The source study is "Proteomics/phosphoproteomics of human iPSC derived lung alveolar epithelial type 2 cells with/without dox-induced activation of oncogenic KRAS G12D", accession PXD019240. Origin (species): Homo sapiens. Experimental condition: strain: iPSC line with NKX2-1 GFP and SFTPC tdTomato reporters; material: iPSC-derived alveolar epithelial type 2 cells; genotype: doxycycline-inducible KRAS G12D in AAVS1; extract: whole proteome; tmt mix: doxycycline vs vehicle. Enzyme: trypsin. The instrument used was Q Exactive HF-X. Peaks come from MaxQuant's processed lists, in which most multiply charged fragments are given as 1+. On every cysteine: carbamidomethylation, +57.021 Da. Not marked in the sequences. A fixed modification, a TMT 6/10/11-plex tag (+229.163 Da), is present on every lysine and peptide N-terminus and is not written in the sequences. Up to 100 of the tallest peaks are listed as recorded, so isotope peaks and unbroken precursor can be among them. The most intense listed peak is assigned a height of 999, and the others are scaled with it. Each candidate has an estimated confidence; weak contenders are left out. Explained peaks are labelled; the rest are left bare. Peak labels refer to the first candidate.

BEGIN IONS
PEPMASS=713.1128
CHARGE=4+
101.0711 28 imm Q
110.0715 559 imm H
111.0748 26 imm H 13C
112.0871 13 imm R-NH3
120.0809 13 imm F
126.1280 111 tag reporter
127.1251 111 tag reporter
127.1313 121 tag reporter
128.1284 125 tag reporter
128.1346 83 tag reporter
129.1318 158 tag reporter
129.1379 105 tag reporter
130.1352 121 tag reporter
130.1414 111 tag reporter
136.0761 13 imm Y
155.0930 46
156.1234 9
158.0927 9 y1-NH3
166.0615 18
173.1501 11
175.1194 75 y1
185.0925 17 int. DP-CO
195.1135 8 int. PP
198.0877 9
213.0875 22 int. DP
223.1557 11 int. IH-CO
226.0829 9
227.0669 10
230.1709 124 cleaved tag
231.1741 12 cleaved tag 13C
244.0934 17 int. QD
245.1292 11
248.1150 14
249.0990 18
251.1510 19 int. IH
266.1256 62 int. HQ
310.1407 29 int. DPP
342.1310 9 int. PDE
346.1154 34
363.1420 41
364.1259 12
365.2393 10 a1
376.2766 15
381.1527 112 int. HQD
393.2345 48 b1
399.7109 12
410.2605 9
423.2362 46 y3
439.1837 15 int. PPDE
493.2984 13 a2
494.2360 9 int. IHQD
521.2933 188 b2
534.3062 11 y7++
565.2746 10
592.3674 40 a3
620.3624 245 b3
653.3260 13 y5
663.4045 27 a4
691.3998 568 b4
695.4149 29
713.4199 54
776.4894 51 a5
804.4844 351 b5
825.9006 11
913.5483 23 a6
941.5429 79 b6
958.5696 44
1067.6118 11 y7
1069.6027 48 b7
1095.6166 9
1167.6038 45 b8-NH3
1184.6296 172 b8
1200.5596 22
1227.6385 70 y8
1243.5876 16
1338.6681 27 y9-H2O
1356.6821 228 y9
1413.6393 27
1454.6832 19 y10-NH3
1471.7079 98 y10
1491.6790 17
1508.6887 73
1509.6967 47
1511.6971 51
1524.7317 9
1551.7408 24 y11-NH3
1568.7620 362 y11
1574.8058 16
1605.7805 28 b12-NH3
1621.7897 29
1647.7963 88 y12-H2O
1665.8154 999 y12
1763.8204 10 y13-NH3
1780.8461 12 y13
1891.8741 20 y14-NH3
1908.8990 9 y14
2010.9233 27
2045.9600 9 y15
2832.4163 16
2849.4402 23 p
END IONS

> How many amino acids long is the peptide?
20 residues in total.

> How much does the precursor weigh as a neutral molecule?
2848.422 Da, the result of (m/z minus 1.00728) times 4.

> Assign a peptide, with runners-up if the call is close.
YQVAIHQDPPDECGKTEFTR (99%)

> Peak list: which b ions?
b1, b2, b3, b4, b5, b6, b7 and b8.